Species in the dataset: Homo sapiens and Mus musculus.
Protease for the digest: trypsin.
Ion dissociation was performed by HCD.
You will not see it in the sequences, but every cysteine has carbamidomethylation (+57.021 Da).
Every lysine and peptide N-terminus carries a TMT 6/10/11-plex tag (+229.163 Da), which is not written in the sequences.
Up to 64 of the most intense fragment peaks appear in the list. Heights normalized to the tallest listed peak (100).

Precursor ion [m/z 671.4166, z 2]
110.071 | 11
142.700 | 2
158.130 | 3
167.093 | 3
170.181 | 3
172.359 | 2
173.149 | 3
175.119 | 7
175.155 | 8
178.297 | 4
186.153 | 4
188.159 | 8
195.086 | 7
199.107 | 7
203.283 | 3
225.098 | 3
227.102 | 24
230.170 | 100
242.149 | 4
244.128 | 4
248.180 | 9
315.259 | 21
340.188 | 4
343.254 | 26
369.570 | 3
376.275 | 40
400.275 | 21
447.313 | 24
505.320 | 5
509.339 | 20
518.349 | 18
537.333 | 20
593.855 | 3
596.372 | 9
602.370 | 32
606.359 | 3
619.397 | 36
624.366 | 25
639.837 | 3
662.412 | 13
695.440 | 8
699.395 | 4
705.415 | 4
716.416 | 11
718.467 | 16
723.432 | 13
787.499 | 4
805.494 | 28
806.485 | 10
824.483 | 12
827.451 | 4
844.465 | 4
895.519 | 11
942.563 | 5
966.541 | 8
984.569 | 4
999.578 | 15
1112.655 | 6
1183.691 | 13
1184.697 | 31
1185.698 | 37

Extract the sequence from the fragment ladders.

A precursor at m/z 671.4166 with charge 2+ means a neutral mass of 1340.819 Da.

Beginning at water plus a proton (19.018), read the y ions from the C-terminus:
y1 376.275: +357.257 = K(+229.16)
y2 447.313: +71.038 = A
y3 518.349: +71.036 = A
y4 619.397: +101.048 = T
y5 718.467: +99.070 = V
y6 805.494: +87.027 = S
y7 942.563: +137.069 = H
y8 999.578: +57.015 = G
From the last y ion up to MH+: 342.25 = L/I with the terminal +229.16

With a proton (1.007) as the starting point, the b ladder from the N-terminus reads:
b1 343.254: +342.247 = L/I with the terminal +229.16
b2 400.275: +57.021 = G
b3 537.333: +137.058 = H
b4 624.366: +87.033 = S
b5 723.432: +99.066 = V
b6 824.483: +101.051 = T
b7 895.519: +71.036 = A
MH+ minus water minus the last b ion: 428.30 = a gap that may be A + K(+229.16) (this step gives no order)

Calculated mass 1340.818 Da; matched peptide LGHSVTAAK. Telling L from I takes more than these masses.

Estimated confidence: very high, 99%
Ions assigned: 230.170 = intact tag, 376.275 = y1, 619.397 = y4, 602.370 = y4-NH3, 805.494 = y6, 343.254 = b1, 624.366 = b4, 447.313 = y2, 400.275 = b2, 315.259 = a1, 537.333 = b3, 509.339 = a3, 518.349 = y3, 718.467 = y5, 999.578 = y8, 723.432 = b5, 662.412 = p-H2O^2, 824.483 = b6, 895.519 = b7, 110.071 = H immonium, 596.372 = a4, 695.440 = a5, 195.086 = int. GH, 942.563 = y7, 244.128 = int. TAA, 606.359 = b4-H2O, 167.093 = int. GH-CO, 225.098 = int. HS